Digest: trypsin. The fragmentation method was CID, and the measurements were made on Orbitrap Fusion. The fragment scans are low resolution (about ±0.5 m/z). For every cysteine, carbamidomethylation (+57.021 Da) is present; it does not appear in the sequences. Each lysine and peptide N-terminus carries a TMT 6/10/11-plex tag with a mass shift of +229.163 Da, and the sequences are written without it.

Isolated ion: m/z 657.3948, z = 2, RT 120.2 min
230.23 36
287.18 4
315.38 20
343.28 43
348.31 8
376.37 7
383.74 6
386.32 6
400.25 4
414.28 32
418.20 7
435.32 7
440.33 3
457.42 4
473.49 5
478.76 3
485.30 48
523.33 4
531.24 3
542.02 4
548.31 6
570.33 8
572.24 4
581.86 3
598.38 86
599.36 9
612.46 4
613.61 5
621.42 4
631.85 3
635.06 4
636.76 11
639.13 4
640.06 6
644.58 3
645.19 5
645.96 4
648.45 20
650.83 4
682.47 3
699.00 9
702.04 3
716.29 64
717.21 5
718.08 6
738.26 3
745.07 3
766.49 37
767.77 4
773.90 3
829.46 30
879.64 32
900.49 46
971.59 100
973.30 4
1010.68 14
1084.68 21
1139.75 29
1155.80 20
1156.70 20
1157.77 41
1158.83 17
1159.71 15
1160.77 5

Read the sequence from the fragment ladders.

Charge 2+ and m/z 657.3948 put the neutral mass of the precursor at 1312.775 Da.

We read the y series from the C-terminus, starting from water plus a proton (19.018):
y ion 435.32: +416.30 = an open gap
y ion 548.31: +112.99 = L/I
y ion 716.29: +167.98 = a gap (could be A + P, in either order)
y ion 829.46: +113.17 = L/I
y ion 900.49: +71.03 = A
y ion 971.59: +71.10 = A
Step from the final y ion to the whole peptide (MH+): 342.19 = L/I with the terminal +229.16

In the b series, reading runs from the N-terminus and begins at a proton (1.007):
b1 343.28: +342.27 = L/I with the terminal +229.16
b2 414.28: +71.00 = A
b3 485.30: +71.02 = A
b4 598.38: +113.08 = L/I
b6 766.49: +168.11 = a gap (could be A + P, in either order)
b7 879.64: +113.15 = L/I
b8 1010.68: +131.04 = M
b9 1139.75: +129.07 = E
Remaining mass between the last b ion and MH+ - H2O: 156.02 = R

From these steps alone: LAAL[168.11]LMER. Mass does not tell L from I, so L stands for either.

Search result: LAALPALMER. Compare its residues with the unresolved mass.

- PA: calculated 168.090, observed 168.11
The whole peptide comes to 1312.774 Da, against 1312.775 measured.

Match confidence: 99%
Fragment ions:
287.18	y2-NH3
315.38	a1
343.28	b1
386.32	a2
414.28	b2
418.20	y3-NH3
435.32	y3
457.42	a3
485.30	b3
531.24	y4-NH3
548.31	y4
570.33	a4
598.38	b4
599.36	b4 M+1
648.45	precursor-H2O++
716.29	y6
717.21	y6 M+1
766.49	b6
829.46	y7
879.64	b7
900.49	y8
971.59	y9
1010.68	b8
1139.75	b9